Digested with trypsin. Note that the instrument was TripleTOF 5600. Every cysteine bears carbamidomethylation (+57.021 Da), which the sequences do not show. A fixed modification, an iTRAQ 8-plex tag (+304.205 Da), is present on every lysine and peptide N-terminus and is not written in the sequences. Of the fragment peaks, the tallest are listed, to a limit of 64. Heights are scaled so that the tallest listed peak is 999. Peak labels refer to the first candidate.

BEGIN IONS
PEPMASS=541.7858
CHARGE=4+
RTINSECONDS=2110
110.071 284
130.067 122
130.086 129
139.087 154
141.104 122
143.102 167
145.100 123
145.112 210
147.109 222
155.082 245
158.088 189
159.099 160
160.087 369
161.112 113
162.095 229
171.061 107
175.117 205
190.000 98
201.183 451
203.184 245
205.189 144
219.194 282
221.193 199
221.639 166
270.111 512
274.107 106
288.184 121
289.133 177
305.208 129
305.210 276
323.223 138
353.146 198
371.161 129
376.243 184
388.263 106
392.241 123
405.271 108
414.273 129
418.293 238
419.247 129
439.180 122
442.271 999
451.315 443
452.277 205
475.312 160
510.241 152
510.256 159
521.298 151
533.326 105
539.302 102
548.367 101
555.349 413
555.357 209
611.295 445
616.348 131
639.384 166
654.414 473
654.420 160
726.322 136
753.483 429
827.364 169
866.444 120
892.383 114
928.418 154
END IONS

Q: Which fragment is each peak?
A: {"y1 +R": 175.12, "y4 +GFM": 510.26, "y5 +T": 611.30, "y6 +D": 726.32, "y7 +T": 827.36, "y8 +T": 928.42, "b1 +H": 442.27, "b1²⁺": 221.64, "b2 +L": 555.36, "b3 +V": 654.42, "b4 +V": 753.48, "y2-NH3": 289.13, "a1": 414.27, "imm(H)": 110.07, "whole tag": 305.21}

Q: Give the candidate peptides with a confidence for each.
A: HLVVPGDTITTDTGFMR
Confidence: 0.99

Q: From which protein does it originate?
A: Exosome complex component RRP4 (Exosc2, Q8VBV3), residues 25 to 41.

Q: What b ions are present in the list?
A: b1, b2, b3 and b4.

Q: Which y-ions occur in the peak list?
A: y1, y4, y5, y6, y7 and y8.

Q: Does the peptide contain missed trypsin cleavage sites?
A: No, none.